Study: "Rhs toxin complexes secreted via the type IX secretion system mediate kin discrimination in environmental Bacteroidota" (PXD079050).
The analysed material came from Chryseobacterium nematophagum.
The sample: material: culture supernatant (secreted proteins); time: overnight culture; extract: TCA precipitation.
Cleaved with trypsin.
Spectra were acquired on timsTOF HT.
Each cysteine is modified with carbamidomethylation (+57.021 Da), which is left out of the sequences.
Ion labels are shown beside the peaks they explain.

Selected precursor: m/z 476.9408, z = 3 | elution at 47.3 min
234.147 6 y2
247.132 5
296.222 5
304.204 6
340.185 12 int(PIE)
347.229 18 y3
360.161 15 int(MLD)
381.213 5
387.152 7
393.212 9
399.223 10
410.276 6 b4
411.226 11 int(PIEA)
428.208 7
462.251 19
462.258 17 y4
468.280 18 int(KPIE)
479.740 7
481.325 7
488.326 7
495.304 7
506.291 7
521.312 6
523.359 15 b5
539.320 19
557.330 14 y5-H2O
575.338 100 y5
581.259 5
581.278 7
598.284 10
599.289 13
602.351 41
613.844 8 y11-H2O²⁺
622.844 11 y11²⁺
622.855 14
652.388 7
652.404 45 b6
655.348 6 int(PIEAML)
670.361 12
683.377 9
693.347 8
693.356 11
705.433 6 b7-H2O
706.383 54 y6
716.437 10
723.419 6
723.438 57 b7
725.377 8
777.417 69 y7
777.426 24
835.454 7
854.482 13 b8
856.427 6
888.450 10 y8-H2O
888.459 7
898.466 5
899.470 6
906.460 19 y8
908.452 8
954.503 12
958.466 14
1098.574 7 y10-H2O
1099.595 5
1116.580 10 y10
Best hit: ALKPIEAMLDLSK 99%
Monoisotopic mass: 1427.8058 Da
Precursor mass error: -3.6 ppm
Intensity explained: 59%
Bonds covered: 10 of 12
Protein: Quinolinate synthase (nadA, A0A3M7L5C0)
Protein positions: 324-336
Species: Chryseobacterium nematophagum
Neutral mass: 1427.801 Da
Order not shown by the fragments: A1-L2, S12-K13